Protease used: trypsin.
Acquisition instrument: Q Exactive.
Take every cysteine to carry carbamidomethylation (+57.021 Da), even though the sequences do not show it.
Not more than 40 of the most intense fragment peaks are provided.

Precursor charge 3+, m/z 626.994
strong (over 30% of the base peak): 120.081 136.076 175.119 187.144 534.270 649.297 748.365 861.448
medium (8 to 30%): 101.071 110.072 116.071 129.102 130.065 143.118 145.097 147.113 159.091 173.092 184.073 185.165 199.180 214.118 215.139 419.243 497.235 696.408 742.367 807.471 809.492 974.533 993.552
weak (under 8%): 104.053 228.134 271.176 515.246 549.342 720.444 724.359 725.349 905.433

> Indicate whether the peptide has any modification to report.
No, none.

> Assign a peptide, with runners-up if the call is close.
TLGGDALNYLIVDDMIR - near certain, 99%

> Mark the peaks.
{"104.05": "immonium M", "136.08": "immonium Y", "175.12": "y1", "187.14": "a2", "215.14": "b2", "228.13": "internal LN", "271.18": "y2-NH3", "419.24": "y3", "497.24": "b6-H2O", "515.25": "b6", "534.27": "y4", "649.30": "y5", "724.36": "b8-H2O", "725.35": "b8-NH3", "742.37": "b8", "748.37": "y6", "861.45": "y7", "905.43": "b9", "974.53": "y8"}

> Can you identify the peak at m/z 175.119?
m/z: 175.119 | Ion: y1 | Description: the last residue (R), charge 1+

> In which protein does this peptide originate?
Chaperone dnaK (NCU09485, Q7SBZ8), residues 288 to 304.